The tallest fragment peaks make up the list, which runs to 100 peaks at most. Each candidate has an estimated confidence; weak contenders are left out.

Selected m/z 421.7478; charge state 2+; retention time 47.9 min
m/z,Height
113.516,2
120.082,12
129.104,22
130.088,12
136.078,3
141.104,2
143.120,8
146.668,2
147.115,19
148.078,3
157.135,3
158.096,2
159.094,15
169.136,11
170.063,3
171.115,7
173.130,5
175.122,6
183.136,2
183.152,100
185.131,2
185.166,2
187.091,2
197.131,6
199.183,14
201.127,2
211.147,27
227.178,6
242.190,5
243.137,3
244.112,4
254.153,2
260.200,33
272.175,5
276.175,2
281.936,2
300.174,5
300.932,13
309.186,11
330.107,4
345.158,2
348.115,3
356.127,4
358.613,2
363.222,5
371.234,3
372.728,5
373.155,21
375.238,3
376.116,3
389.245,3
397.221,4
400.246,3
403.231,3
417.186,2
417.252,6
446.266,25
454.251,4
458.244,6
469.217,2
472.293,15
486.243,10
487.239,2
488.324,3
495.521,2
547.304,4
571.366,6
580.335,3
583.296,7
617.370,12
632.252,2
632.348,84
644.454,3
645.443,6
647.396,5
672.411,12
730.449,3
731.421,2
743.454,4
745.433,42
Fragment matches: y_1 = 147.115 | y_2 = 260.200 | y_3 = 389.245 | y_4 = 446.266 | y_5 = 632.348 | y_6 = 745.433 | b_2 = 211.147 | b_4 = 454.251 | b_5 = 583.296 | y_1-H2O = 129.104 | y_1-NH3 = 130.088 | y_2-H2O = 242.190 | y_3-H2O = 371.234 | a_2 = 183.152 | int EL = 243.137 | int WG = 244.112 | int LW = 300.174 | int WGE = 373.155 | int LWGE = 486.243 | immonium W = 159.094
Interpretation: PLWGELK, probability 99%
Mods: none | Theoretical neutral mass: 841.4698 Da | Cleavages seen: 6 of 6 | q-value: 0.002 | Termini: one end was not made by the enzyme

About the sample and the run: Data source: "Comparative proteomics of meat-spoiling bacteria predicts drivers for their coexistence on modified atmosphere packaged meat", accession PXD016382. Sample details: material: bacterial cells; medium: meat simulation medium; time: exponential growth phase. Cleavage enzyme: trypsin. Which instrument and fragmentation? Q Exactive HF-X and HCD.